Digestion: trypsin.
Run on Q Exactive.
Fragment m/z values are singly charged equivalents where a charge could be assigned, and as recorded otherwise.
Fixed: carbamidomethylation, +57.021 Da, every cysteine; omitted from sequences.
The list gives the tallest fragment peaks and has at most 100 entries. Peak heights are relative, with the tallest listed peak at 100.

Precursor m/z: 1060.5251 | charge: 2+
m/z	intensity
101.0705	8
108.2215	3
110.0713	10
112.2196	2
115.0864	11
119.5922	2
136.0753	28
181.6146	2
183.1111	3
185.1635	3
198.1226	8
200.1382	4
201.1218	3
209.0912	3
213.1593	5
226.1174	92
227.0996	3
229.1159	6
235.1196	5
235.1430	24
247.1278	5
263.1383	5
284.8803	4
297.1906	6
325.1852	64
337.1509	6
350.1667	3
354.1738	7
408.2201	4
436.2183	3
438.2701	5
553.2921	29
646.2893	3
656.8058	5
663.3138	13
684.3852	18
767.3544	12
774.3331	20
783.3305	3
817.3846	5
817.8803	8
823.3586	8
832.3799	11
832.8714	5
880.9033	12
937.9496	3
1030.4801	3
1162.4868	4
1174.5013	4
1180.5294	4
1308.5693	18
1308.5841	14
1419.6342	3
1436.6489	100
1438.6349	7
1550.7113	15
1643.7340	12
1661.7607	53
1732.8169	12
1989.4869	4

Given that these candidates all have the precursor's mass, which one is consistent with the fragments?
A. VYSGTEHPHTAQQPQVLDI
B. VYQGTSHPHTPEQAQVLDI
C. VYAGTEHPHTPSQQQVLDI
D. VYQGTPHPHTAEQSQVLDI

A, namely VYSGTEHPHTAQQPQVLDI.

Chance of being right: 99%
Interpreted peaks:
m/z 101.07: immonium Q
m/z 110.07: immonium H
m/z 136.08: immonium Y
m/z 185.16: VL-CO internal
m/z 198.12: QP-CO internal
m/z 213.16: VL internal
m/z 226.12: QP internal
m/z 229.12: y2-H2O
m/z 235.12: HP internal
m/z 235.14: a2
m/z 247.13: y2
m/z 263.14: b2
m/z 325.19: PQV internal
m/z 350.17: b3
m/z 354.17: QQP internal
m/z 438.27: PQVL internal
m/z 553.29: PQVLD internal
m/z 646.29: b12-NH3++
m/z 663.31: PHTAQQ internal
m/z 684.39: y6
m/z 767.35: b14++
m/z 774.33: b7
m/z 880.90: b16++
m/z 1180.53: b11
m/z 1308.58: b12
m/z 1419.63: b13-NH3
m/z 1436.65: b13
m/z 1643.73: b15-H2O
m/z 1661.76: b15